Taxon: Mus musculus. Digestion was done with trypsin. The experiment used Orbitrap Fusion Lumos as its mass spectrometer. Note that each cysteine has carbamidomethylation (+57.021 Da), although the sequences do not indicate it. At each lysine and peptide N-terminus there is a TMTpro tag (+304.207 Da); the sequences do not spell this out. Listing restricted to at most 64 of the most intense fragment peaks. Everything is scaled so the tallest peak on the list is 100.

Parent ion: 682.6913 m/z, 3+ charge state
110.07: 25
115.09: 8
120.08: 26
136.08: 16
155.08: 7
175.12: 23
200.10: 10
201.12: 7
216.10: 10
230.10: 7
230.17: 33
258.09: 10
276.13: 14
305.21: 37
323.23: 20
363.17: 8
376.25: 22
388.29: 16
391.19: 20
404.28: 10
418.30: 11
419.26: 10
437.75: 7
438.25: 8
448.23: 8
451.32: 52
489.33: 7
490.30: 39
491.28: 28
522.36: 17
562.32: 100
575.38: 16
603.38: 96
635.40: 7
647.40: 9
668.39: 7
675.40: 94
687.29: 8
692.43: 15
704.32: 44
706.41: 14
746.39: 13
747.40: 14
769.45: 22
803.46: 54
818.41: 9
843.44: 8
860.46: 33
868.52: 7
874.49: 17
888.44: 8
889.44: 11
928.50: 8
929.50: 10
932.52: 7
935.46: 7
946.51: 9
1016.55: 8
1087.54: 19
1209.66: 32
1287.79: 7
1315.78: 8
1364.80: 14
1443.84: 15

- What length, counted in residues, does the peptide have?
  17 residues.

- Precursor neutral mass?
  2045.052 Da. Working: subtract the proton mass 1.00728 from the m/z, then multiply by 3.

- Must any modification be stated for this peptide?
  No reportable modification.

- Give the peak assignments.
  [(175.12, "y1"), (200.10, "int GAA"), (305.21, "cleaved tag"), (376.25, "b1"), (391.19, "y3"), (490.30, "b2"), (575.38, "a3"), (603.38, "b3"), (687.29, "y6-17"), (704.32, "y6"), (843.44, "b5-17"), (860.46, "b5"), (888.44, "y8"), (1016.55, "b7"), (1087.54, "y11")]

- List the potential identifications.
  ANLPCVGAAALPTDSER
Reliability: 99%

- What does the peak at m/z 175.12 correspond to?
  mz=175.12; ion=y1; description=the last residue (R), charge 1+